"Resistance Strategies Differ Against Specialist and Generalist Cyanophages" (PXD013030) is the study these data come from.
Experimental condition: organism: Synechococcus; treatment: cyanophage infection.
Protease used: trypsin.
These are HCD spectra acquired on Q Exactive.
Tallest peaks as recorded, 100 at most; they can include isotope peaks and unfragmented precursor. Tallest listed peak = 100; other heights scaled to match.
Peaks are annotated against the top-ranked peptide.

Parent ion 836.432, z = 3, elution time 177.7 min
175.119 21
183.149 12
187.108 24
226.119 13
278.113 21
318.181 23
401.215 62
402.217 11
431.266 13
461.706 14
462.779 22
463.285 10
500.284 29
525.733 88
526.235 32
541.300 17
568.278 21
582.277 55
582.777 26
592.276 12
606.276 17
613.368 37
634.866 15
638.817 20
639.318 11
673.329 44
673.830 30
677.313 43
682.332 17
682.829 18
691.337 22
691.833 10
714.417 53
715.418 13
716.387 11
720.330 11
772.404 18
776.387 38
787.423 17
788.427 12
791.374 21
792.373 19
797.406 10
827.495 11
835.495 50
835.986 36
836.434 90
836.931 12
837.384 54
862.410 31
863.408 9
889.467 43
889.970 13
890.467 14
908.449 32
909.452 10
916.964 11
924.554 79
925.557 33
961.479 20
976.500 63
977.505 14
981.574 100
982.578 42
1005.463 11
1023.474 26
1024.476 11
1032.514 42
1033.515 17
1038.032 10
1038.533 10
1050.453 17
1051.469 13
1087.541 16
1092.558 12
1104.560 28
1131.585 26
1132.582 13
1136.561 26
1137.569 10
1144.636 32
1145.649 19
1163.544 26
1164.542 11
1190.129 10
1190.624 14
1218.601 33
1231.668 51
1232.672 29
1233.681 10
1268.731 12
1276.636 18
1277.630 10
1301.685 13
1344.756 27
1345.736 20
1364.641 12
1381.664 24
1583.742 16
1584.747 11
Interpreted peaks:
- y1, 175.12
- y3, 401.22
- y4, 500.28
- y5, 613.37
- y6, 714.42
- y7, 827.50
- y8, 924.55
- y8²⁺, 462.78
- y9, 981.57
- y10, 1144.64
- y11, 1231.67
- y12, 1344.76
- y22²⁺, 1190.13
- b2, 226.12
- b10, 1050.45
- b10²⁺, 525.73
- b11, 1163.54
- b11²⁺, 582.28
- b12, 1276.64
- b12²⁺, 638.82
- b13²⁺, 682.33
- b15, 1583.74
- b13-H2O²⁺, 673.33
- p³⁺, 836.43
- y3 M+1, 402.22
- y8²⁺ M+1, 463.29
- b10²⁺ M+1, 526.24
- b11²⁺ M+1, 582.78
- b12²⁺ M+1, 639.32
- b13-H2O²⁺ M+1, 673.83
- b13²⁺ M+1, 682.83
- y6 M+1, 715.42
- y8 M+1, 925.56
- y9 M+1, 982.58
- y10 M+1, 1145.65
- b11 M+1, 1164.54
- y22²⁺ M+1, 1190.62
- y11 M+1, 1232.67
- y11 M+2, 1233.68
- b12 M+1, 1277.63
- b15 M+1, 1584.75
Sequences that fit: {"(cam)-APVGSSNHNEILSYGPLTLVPER": "70%"}